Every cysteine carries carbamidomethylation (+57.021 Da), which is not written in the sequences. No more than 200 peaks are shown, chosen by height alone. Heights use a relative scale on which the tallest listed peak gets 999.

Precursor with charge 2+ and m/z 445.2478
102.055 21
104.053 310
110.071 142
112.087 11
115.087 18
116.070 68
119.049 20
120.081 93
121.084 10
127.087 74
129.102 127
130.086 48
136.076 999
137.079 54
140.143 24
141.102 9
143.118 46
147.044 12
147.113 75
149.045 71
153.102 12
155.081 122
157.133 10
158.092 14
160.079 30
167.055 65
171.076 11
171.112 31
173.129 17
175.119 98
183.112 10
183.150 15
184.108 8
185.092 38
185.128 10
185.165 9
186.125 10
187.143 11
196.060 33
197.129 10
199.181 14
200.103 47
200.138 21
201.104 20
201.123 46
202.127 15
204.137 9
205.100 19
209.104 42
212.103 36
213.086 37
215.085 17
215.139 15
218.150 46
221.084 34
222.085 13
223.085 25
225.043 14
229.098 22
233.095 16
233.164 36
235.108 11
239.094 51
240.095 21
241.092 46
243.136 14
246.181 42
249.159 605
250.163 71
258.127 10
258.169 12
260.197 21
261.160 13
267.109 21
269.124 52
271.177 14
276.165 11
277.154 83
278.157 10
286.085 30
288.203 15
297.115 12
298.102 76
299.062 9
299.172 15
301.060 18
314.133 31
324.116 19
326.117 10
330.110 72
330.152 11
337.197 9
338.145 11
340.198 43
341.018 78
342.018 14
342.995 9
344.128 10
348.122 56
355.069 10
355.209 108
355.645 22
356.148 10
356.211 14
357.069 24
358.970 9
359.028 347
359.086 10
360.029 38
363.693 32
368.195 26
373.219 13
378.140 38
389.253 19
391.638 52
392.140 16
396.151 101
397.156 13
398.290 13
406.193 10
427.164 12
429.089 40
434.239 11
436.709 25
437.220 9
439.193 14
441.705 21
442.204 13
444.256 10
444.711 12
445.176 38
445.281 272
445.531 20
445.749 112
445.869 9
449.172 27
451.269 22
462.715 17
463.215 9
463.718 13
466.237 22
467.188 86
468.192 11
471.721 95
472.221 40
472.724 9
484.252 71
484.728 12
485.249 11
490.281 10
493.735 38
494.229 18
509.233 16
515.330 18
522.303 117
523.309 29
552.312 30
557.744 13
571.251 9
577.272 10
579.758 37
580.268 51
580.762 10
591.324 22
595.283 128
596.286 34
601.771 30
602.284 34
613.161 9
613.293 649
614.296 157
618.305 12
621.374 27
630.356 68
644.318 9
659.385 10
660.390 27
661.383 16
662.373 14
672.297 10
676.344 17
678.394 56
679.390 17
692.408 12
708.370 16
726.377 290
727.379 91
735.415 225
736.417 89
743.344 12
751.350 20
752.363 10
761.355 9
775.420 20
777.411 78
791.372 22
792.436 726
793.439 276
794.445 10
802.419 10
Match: PGGGVAYIR (confident, 99%)
Molecular formula: C40H64N12O11; Monoisotopic mass: 888.4818 Da; Precursor mass error: -0.8 ppm; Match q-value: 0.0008; Observed mass: 888.481 Da; Specificity: one end was not made by the enzyme
Ions assigned: y1 = 175.119; y2 = 288.203; y3 = 451.269; y4 = 522.303; y5 = 621.374; y6 = 678.394; y7 = 735.415; y8 = 792.436; b2 = 155.081; b3 = 212.103; b4 = 269.124; b5 = 368.195; y1-NH3 = 158.092; y2-NH3 = 271.177; y3-NH3 = 434.239; a2 = 127.087; a3 = 184.108; a5 = 340.198; Imm-R-NH3 = 112.087; Imm-Y = 136.076; Imm-Y isotope = 137.079; y4 isotope = 523.309; y7 isotope = 736.417; y8 isotope = 793.439; y8 2nd isotope = 794.445

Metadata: The study asks how gut Bacteroides and Parabacteroides hosts adapt to persistent phage infection (crAss-like and other phages), allowing phage and host to coexist. Four phage-host pairs were serially co-cultured with phage, or without phage as controls, for 5 days in FAB medium, with 4 biological replicates each. Cell pellets and culture supernatants were collected at mid-log phase on day 5 for proteomics. Protease for the digest: trypsin. Spectra were acquired by HCD fragmentation; the instrument was Orbitrap Exploris 480.